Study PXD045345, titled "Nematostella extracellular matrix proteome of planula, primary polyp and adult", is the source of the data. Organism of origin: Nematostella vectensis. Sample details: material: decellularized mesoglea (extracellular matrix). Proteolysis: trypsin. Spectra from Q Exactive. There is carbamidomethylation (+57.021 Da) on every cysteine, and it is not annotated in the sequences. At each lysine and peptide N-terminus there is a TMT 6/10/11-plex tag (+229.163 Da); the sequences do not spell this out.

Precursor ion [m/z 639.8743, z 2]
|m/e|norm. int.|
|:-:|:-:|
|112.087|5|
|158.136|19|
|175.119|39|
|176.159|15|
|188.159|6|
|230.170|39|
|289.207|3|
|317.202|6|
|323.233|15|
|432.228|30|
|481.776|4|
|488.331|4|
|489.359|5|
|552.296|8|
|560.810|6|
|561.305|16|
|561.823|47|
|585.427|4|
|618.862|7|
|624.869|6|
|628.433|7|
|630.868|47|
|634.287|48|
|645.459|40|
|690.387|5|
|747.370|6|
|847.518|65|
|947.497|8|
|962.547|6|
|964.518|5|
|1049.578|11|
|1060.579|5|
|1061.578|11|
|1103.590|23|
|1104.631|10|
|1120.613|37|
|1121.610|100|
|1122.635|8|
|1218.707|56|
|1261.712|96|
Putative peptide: SDSDIKR [high, 99%]
Modifications: only the fixed ones
Chemical formula: C48[13C]8H97N13[15N]2O18
Precursor mass error: -0.4 ppm
Share of listed intensity explained: 40%
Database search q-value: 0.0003
From protein: VWFA domain-containing protein (NEMVEDRAFT_v1g207953, A7S7E3)
Residues: 5786-5792
Residues the ladder does not order: S3-D4
Matched peaks:
ion	m/z
immonium R-NH3	112.087
y1	175.119
cleaved tag	230.170
a1	289.207
b1	317.202
b2	432.228
y6 2+	481.776
y3-NH3	628.433
precursor-H2O 2+	630.868
b4	634.287
y3	645.459
b5	747.370
y5	847.518
y6	962.547
b6	1104.631